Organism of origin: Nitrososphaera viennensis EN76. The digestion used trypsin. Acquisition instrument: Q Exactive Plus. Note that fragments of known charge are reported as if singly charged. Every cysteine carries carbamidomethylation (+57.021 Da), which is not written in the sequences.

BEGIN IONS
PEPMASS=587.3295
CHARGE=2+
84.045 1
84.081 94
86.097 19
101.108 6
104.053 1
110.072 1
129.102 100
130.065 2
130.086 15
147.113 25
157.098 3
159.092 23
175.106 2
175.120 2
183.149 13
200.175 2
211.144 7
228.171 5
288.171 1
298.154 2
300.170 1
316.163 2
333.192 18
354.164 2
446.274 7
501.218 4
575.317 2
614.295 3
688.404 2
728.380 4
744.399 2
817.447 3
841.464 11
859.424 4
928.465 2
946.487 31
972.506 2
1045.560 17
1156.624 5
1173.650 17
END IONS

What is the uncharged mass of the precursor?
It comes to 1172.644 Da, via (m/z − 1.00728) × 2.

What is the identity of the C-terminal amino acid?
Lysine (K)

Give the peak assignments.
147.113 is y(1) +K; 333.192 is y(2) +W; 446.274 is y(3) +L; 575.317 is y(4) +E; 688.404 is y(5) +L; 817.447 is y(6) +E; 946.487 is y(7) +E; 1045.560 is y(8) +V; 228.171 is b(2) +KV; 300.170 is b(5)^2 +EEL; 728.380 is b(6) +E; 841.464 is b(7) +L; 129.102 is y(1)-H2O; 130.086 is y(1)-NH3; 316.163 is y(2)-NH3; 928.465 is y(7)-H2O; 211.144 is b(2)-NH3; 101.108 is a(1); 200.175 is a(2); 1173.650 is p; 501.218 is EELE internal; 84.045 is immonium E-H2O; 84.081 is immonium K-NH3; 86.097 is immonium L/I; 159.092 is immonium W

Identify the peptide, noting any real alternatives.
  KVEELELWK (confident)

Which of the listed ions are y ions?
y1, y2, y3, y4, y5, y6, y7 and y8.

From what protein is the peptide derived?
Putative [LysW]-L-2-aminoadipate/[LysW]-L-glutamate phosphate reductase (argC, A0A060HRX8), residues 252 to 260.

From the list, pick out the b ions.
b2, b5, b6 and b7.